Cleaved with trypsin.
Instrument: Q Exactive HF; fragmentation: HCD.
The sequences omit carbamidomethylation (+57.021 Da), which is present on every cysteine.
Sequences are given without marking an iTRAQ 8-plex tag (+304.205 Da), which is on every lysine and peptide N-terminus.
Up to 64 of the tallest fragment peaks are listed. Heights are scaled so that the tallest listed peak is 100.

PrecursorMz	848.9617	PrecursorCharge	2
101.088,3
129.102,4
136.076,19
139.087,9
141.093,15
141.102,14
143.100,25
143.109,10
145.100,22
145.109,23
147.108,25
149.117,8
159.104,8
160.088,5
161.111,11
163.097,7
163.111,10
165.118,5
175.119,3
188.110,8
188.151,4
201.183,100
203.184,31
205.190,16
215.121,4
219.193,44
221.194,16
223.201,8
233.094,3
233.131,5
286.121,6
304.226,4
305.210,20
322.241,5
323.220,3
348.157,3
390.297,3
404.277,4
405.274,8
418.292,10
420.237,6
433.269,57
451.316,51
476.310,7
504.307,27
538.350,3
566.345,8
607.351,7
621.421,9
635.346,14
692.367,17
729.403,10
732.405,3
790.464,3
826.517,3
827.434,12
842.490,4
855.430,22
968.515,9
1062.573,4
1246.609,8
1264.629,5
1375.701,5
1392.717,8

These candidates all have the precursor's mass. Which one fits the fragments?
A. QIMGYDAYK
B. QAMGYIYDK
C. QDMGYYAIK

Which one? B, QAMGYIYDK.

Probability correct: 99%
Interpreted peaks:
m/z 136.076: Y immonium
m/z 305.210: tag ion
m/z 405.274: a(1)
m/z 433.269: b(1)
m/z 451.316: y(1)
m/z 476.310: a(2)
m/z 504.307: b(2)
m/z 566.345: y(2)
m/z 607.351: a(3)
m/z 635.346: b(3)
m/z 692.367: b(4)
m/z 729.403: y(3)
m/z 827.434: a(5)
m/z 842.490: y(4)
m/z 855.430: b(5)
m/z 968.515: b(6)
m/z 1062.573: y(6)
m/z 1246.609: b(8)